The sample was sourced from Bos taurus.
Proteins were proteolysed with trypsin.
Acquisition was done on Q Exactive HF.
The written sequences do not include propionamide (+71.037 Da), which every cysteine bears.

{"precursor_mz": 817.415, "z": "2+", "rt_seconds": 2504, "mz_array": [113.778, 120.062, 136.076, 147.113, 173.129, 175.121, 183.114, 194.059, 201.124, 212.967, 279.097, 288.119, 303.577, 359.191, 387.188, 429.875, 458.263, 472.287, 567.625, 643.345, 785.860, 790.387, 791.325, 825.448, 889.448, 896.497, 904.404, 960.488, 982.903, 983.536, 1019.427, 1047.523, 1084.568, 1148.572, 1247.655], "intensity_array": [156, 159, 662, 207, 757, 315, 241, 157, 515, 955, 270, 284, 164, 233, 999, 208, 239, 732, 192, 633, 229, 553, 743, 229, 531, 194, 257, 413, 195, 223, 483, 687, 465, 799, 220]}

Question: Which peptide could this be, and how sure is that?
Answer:
1) VTADVTSAVM(ox)GNPVTR - 99%

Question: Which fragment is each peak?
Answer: 173.129 a2 | 175.121 y1 | 183.114 b2-H2O | 201.124 b2 | 288.119 internal TAD | 359.191 a4 | 387.188 b4 | 472.287 y4 | 643.345 y6 | 790.387 y7 | 889.448 y8 | 896.497 y9-CH4SO | 960.488 y9 | 1047.523 y10 | 1084.568 y11-CH4SO | 1148.572 y11 | 1247.655 y12

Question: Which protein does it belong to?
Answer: SCY1-like protein 2 (SCYL2, A6QLN8), residues 15 to 30.